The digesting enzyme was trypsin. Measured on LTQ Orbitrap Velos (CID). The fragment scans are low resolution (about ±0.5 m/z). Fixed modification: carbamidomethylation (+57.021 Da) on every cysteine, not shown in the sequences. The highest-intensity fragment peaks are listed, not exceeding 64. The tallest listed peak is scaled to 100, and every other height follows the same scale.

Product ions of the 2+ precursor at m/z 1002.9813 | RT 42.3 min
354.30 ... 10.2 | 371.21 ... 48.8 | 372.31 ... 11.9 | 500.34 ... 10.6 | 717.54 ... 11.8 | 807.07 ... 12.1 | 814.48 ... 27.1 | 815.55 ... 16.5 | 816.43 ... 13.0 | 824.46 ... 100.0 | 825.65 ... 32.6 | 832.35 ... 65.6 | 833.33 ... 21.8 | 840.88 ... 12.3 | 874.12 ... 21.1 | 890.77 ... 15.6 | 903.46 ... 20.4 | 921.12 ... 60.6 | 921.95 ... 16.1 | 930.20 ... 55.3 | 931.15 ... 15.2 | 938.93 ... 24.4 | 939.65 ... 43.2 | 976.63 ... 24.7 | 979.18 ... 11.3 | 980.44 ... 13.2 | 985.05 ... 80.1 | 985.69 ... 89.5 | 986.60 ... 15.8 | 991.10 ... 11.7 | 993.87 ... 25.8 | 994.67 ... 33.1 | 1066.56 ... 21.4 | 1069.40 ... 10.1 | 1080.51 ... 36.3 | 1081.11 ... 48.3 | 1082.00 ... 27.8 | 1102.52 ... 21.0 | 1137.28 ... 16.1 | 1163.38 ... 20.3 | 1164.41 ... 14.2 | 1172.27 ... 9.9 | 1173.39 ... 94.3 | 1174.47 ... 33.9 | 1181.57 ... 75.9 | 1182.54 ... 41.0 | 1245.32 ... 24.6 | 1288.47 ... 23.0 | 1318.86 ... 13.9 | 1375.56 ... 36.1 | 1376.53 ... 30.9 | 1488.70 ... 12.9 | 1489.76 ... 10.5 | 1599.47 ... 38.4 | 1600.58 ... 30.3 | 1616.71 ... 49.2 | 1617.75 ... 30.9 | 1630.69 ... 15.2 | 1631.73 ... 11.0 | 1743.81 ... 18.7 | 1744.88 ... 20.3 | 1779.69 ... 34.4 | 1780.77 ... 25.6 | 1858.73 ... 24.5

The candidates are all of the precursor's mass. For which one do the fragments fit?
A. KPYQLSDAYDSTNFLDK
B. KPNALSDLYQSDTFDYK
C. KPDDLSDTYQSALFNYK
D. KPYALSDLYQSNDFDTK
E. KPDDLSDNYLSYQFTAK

A, sequence KPYQLSDAYDSTNFLDK.

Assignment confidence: near certain
Fragment assignments: 824.46 y7, 939.65 y8, 1102.52 y9, 1173.39 y10, 1288.47 y11, 1375.56 y12, 1488.70 y13, 1616.71 y14, 1779.69 y15, 938.93 y16++, 717.54 b6, 832.35 b7, 903.46 b8, 1066.56 b9, 1181.57 b10, 1630.69 b14, 1743.81 b15, 1858.73 b16, 371.21 b3-H2O, 500.34 b4-NH3, 814.48 b7-H2O, 1163.38 b10-H2O, 930.20 b16++ or y16-H2O++, 993.87 precursor-H2O++, 372.31 b3-H2O 13C, 815.55 b7-H2O 13C, 825.65 y7 13C, 833.33 b7 13C, 1164.41 b10-H2O 13C, 1174.47 y10 13C, 1182.54 b10 13C, 1376.53 y12 13C, 1489.76 y13 13C, 1617.75 y14 13C, 1631.73 b14 13C, 1744.88 b15 13C, 1780.77 y15 13C